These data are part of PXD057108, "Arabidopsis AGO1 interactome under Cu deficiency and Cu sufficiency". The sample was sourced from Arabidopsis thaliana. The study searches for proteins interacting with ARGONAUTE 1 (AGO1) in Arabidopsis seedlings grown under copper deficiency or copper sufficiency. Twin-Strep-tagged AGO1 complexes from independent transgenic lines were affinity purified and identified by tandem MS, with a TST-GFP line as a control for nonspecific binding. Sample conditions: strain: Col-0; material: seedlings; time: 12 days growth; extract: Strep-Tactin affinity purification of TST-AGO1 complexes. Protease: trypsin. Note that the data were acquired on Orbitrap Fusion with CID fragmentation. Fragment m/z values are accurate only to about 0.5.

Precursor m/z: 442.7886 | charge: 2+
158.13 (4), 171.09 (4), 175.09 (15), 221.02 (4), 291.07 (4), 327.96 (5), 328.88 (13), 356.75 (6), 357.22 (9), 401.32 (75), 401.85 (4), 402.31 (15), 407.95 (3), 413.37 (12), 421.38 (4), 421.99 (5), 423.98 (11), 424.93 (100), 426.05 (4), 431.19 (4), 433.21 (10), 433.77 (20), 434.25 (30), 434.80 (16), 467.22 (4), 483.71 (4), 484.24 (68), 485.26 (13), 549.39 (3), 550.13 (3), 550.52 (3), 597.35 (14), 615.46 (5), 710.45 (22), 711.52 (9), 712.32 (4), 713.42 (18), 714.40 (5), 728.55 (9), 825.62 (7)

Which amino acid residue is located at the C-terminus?
The residue is arginine (R).

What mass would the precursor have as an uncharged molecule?
883.563 Da, calculated as (m/z − 1.00728) × 2.

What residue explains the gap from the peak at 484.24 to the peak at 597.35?
Observed difference: 113.11. Matching residue: leucine or isoleucine (L/I). Residue mass: 113.08.

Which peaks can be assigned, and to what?
y1+: 175.09
y3+: 401.32
y5+: 615.46
y6+: 728.55
b4+: 484.24
b5+: 597.35
b6+: 710.45
y1-NH3+: 158.13
b4-NH3+: 467.22
parent-H2O++: 434.25
b4+ 13C: 485.26
b6+ 13C: 711.52

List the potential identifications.
1) RIVDILR (0.99)

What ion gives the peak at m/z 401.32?
The peak at m/z 401.32 comes from y3+, that is, the last 3 residues (ILR), charge 1+.

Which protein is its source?
NAD(P)-binding Rossmann-fold superfamily protein (At4g18810, F4JRN8), residues 137 to 143 (shared; other genes: 2).